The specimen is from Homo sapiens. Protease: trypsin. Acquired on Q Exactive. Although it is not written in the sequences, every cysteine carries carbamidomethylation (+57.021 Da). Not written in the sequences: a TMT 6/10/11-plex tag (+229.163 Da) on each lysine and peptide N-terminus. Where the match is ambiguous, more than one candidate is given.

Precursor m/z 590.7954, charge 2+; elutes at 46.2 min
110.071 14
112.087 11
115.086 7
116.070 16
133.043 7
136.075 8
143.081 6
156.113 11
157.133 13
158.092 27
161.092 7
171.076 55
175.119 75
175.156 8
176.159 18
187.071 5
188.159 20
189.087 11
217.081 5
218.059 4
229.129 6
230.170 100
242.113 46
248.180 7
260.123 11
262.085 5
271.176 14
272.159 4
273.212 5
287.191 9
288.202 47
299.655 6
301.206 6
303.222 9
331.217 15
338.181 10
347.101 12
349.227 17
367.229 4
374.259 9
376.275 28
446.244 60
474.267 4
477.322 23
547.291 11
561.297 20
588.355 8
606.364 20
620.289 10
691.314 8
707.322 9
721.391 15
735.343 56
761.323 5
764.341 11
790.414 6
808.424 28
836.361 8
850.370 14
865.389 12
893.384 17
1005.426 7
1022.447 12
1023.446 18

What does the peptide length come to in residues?
8 amino acid residues.

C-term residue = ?
Arginine [R].

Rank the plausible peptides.
TN[Deamidated]TCGELR
Estimated probability: 0.99

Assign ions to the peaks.
112.087 immonium R-NH3; 133.043 immonium C(cam); 158.092 y1-NH3; 175.119 y1; 230.170 tag ion; 271.176 y2-NH3; 288.202 y2; 303.222 a1; 331.217 b1; 347.101 internal CGE; 446.244 b2; 474.267 y4; 547.291 b3; 707.322 b4; 735.343 y6; 764.341 b5; 850.370 y7; 865.389 a6; 893.384 b6

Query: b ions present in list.
b1, b2, b3, b4, b5 and b6.